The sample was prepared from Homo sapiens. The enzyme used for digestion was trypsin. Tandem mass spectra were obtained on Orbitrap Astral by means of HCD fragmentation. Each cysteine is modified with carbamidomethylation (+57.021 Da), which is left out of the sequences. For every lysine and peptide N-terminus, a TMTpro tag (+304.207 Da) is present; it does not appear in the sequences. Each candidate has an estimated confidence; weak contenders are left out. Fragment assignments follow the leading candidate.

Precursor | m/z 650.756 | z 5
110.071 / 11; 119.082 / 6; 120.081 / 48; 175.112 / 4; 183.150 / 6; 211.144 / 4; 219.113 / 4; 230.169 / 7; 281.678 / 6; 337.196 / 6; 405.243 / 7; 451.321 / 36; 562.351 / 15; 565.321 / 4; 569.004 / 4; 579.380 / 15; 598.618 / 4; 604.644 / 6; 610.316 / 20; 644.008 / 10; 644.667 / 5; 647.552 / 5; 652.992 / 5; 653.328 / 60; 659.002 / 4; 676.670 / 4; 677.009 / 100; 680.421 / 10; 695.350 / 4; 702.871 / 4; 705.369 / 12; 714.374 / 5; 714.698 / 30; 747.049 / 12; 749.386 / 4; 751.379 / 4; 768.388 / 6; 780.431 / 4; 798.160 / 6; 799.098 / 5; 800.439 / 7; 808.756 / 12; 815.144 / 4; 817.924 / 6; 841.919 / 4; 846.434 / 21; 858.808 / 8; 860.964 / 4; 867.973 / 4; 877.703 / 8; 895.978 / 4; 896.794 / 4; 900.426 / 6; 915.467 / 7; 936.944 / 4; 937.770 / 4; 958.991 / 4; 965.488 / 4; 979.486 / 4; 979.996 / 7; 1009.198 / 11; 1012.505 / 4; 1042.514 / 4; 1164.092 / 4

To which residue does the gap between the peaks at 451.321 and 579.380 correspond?
With a residue mass of 128.059, glutamine (Q) matches the gap of 128.059.

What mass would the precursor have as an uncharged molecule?
Subtract 1.00728 from the m/z and multiply the result by 5: 3248.744 Da.

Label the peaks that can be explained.
ion	m/z
H immonium	110.071
F immonium	120.081
internal LP-28	183.150
internal LP	211.144
internal AF	219.113
y2-17^2+	281.678
y4-18^2+	405.243
y1	451.321
y2-17	562.351
y2	579.380
b11^3+	610.316
b12^3+	653.328
b13^3+	677.009
y3	680.421
b7^2+	702.871
b14^3+	714.698
b15^3+	747.049
b8^2+	768.388
b9^2+	817.924
b10^2+	846.434
b12^2+	979.486
b12^2+ M+1	979.996

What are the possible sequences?
- KGDTFSCMVGHEALPLAFTQK: 99%

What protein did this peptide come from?
Immunoglobulin heavy constant alpha 1 (IGHA1, P01876), residues 307 to 327.

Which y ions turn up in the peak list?
y1, y2 and y3.

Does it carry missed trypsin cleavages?
1, located after K1.